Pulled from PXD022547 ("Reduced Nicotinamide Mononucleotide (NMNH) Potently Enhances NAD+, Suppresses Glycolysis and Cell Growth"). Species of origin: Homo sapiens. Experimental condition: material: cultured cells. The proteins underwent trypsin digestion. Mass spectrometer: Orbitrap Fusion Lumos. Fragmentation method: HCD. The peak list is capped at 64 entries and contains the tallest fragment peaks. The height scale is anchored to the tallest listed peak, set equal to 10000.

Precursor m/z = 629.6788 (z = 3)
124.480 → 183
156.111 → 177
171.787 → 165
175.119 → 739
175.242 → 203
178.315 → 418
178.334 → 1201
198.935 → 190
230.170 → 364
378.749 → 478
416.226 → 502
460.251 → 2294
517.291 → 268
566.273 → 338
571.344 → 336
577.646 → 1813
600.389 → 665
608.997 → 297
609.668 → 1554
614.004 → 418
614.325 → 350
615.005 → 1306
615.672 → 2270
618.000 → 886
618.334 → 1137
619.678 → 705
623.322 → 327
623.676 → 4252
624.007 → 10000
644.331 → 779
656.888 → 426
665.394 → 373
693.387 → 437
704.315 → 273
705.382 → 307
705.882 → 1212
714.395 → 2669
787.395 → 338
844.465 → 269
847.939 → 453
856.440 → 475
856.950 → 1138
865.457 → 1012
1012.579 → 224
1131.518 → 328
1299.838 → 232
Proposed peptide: LK(+229.16)ERPSSREDTPSR [moderate]
Marked peaks: y_1 at 175.119 | cleaved tag at 230.170 | b_4²⁺ at 378.749 | y_4 at 460.251 | y_10²⁺ at 566.273 | b_3 at 600.389 | prec-H2O³⁺ at 623.676 | prec-NH3³⁺ at 624.007 | y_11²⁺ at 644.331 | b_9²⁺ at 656.888 | y_6 at 704.315 | b_10-H2O²⁺ at 705.382 | b_10-NH3²⁺ at 705.882 | b_10²⁺ at 714.395 | b_13-H2O²⁺ at 847.939 | b_13²⁺ at 856.950 | y_10 at 1131.518